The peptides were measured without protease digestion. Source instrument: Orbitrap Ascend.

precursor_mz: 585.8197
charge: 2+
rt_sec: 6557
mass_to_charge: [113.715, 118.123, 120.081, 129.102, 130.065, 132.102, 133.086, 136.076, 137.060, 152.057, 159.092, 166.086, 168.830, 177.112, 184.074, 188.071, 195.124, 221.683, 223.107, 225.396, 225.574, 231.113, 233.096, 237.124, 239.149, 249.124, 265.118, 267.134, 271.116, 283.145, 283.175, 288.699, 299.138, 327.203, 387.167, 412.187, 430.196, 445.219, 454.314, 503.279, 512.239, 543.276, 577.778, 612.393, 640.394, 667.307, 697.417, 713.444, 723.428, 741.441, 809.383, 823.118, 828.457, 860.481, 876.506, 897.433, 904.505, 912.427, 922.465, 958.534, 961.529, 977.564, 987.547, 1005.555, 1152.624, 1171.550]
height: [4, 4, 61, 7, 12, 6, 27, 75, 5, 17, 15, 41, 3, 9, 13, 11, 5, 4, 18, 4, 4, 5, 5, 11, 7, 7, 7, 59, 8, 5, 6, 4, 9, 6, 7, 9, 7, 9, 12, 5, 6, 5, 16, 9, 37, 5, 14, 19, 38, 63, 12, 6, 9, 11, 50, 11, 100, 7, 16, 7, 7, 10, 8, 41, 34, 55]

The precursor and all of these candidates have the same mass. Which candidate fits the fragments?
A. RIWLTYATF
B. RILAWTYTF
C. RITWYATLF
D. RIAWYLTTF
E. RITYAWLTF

Answer: B, RILAWTYTF. The counts of b and y ions that match are 5 for A, 9 for B, 3 for C, 5 for D and 5 for E.

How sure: very high, 99%
Annotated peaks: 166.086: y1, 267.134: y2, 430.196: y3, 454.314: b4, 640.394: b5, 741.441: b6, 904.505: b7, 1005.555: b8, 503.279: b8++, 249.124: y2-H2O, 412.187: y3-H2O, 723.428: b6-H2O, 987.547: b8-H2O, 713.444: a6, 876.506: a7, 977.564: a8, 237.124: int(TY-CO), 265.118: int(TY), 120.081: imm(F), 136.076: imm(Y), 159.092: imm(W)